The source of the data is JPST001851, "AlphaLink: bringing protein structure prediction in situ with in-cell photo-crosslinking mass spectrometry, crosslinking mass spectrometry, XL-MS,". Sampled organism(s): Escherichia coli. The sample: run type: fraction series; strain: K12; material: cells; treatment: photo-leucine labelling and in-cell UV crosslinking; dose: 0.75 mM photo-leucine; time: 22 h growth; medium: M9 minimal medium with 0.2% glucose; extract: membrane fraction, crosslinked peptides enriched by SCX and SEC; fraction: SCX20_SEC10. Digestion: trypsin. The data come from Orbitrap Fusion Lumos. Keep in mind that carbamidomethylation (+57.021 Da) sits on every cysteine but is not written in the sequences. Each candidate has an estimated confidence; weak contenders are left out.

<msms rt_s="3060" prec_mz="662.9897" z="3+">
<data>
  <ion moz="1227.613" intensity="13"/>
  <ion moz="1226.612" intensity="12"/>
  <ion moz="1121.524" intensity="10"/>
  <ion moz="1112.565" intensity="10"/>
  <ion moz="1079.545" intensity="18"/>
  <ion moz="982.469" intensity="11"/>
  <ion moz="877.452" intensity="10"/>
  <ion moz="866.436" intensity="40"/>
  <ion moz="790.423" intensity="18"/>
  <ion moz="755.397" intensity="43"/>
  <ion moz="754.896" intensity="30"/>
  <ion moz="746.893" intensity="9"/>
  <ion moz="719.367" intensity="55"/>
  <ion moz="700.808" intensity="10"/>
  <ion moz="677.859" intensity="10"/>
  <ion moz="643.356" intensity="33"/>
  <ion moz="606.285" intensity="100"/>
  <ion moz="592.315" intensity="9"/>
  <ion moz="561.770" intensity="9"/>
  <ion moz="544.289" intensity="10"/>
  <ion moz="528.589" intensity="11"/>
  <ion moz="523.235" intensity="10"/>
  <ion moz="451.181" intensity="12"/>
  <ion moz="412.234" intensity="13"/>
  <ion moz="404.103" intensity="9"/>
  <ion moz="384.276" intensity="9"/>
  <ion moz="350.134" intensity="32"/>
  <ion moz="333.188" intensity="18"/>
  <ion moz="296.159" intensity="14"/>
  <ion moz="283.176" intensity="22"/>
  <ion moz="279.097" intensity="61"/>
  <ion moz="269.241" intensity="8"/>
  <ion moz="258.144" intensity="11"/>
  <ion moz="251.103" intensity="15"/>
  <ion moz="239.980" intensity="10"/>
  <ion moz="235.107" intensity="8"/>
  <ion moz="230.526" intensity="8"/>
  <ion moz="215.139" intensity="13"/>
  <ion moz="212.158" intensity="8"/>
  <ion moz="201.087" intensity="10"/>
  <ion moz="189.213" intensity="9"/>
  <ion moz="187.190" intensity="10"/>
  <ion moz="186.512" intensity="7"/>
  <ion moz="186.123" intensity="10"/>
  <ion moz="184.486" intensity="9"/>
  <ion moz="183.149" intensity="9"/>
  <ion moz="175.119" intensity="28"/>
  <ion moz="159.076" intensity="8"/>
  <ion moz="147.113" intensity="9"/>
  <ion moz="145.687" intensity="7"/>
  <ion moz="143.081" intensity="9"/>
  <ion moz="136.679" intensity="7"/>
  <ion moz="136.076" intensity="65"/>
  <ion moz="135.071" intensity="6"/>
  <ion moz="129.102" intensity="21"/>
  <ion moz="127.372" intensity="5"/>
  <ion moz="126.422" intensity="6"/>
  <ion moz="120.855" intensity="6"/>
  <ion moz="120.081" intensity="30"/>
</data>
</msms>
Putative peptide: YDAEPGKFNVFIGTDSAR
Reliability: very strong
PTMs: none
Theoretical neutral mass: 1985.9483 Da
Explained intensity: 66%
Backbone bonds with an ion: 11 of 17
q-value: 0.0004
Observed mass: 1985.947 Da
Assigned peaks:
  175.119 y1
  333.188 y3
  606.285 y6
  719.367 y7
  866.436 y8
  1079.545 y10
  1226.612 y11
  677.859 y12 2+
  754.896 y14 2+
  279.097 b2
  350.134 b3
  1121.524 b10
  251.103 a2
  159.076 internal GT
  186.123 internal GK
  201.087 internal AE
  283.176 internal PGK
  544.289 internal PGKFN
  643.356 internal PGKFNV
  120.081 F immonium
  136.076 Y immonium
  755.397 y14 2+ isotope
  1227.613 y11 isotope